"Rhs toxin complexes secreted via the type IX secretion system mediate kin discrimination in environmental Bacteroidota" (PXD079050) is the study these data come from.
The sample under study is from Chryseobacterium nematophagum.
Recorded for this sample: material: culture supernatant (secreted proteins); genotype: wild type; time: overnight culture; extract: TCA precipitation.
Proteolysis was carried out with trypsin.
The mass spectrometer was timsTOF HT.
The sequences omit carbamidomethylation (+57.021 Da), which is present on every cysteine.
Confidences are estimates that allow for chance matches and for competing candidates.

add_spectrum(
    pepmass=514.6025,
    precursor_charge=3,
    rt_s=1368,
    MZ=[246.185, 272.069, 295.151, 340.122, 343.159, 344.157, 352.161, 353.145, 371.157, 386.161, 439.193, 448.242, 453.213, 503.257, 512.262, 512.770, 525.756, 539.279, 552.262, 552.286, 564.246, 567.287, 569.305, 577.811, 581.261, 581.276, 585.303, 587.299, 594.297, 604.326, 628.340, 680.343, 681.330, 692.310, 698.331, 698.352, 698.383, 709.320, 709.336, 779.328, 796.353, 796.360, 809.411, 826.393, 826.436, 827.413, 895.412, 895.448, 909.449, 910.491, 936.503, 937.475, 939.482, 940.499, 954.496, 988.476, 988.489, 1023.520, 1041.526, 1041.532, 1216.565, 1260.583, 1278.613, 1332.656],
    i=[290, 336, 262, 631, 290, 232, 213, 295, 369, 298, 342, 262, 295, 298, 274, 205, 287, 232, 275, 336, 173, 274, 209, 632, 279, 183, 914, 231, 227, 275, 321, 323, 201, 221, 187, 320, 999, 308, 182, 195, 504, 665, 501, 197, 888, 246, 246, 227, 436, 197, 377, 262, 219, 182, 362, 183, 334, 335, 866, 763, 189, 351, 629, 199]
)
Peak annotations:
| m/z | ion |
|---|---|
| 246.185 | y2+ +VK |
| 448.242 | y4+ +SD |
| 585.303 | y5+ +H |
| 698.383 | y6+ +L |
| 826.436 | y7+ +Q |
| 954.496 | y8+ +Q |
| 1041.532 | y9+ +S |
| 577.811 | y10++ +I |
| 628.340 | y11++ +T |
| 698.352 | b13++ |
| 567.287 | y5-H2O+ |
| 809.411 | y7-NH3+ |
| 936.503 | y8-H2O+ |
| 937.475 | y8-NH3+ |
| 1023.520 | y9-H2O+ |
| 512.262 | y9-H2O++ |
| 569.305 | y10-NH3++ |
| 371.157 | b4-NH3+ |
| 826.393 | b8-H2O+ |
| 939.482 | b9-H2O+ |
| 539.279 | b10-NH3++ |
| 1278.613 | b12-H2O+ |
| 344.157 | int(SQQ) |
| 439.193 | int(HSDV) |
| 453.213 | int(LHSD) |
Candidate peptides: {"QTGTISQQLHSDVK": "99%"}
Mods: none | Theoretical neutral mass: 1540.7845 Da | Precursor error: +0.7 ppm | Intensity explained: 48% | Cleavages seen: 10 of 13 | Neutral mass: 1540.786 Da